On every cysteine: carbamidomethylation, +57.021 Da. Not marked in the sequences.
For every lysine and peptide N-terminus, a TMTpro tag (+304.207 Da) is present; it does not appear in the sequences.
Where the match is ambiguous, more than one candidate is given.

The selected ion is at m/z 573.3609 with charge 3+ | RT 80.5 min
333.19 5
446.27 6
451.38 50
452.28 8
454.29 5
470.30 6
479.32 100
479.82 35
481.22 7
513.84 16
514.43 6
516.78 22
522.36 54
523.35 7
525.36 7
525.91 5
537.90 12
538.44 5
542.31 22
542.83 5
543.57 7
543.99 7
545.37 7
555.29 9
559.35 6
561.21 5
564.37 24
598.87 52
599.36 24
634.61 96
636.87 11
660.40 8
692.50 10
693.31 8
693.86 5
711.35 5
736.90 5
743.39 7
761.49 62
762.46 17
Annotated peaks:
- 451.38: y1 +K
- 522.36: y2 +A
- 692.50: y4 +GL
- 479.32: y7^2 +PPA
- 660.40: b3 +LEI
- 761.49: b4 +T
- 513.84: b7^2 +PPA
- 542.31: b8^2 +G
- 598.87: b9^2 +L
- 634.61: b10^2 +A
- 452.28: y1 13C
- 523.35: y2 13C
- 762.46: b4 13C
Putative peptide: LEITPPAGLAK
Match probability: 99%
Competing matches: none
Molecular formula: C67[13C]14H138N14[15N]4O21; Calculated mass: 1717.0635 Da; Precursor mass error: -1.5 ppm; Intensity explained: 67%; Cleavages seen: 6 of 10; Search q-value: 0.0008; Protein's organism: Streptomyces formicae; Specificity: one end was not made by the enzyme

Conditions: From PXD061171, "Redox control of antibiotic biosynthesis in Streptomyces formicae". The origin of the sample is Streptomyces formicae. Proteolysis: trypsin. Precursors were fragmented using CID; instrument: Orbitrap Eclipse. Fragment masses are of low resolution, good to about 0.5 m/z.